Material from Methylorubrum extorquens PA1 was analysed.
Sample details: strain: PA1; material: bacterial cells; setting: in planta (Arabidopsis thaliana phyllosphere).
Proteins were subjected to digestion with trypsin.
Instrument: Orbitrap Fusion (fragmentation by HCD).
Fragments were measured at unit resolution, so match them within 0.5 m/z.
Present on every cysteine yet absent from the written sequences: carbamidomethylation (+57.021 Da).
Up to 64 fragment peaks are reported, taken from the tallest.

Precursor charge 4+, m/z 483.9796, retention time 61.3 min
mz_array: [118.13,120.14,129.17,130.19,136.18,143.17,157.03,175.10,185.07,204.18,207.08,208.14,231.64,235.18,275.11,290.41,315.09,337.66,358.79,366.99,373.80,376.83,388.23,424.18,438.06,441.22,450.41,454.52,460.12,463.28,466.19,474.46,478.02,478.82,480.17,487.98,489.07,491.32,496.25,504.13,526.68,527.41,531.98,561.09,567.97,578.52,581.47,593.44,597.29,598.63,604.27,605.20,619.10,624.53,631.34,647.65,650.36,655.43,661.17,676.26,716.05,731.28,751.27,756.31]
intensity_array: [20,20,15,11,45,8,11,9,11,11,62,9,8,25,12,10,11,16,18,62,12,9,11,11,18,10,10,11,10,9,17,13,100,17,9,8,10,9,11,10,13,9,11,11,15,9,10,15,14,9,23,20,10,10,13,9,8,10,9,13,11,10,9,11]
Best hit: no peptide assigned
Neutral mass: 1931.889 Da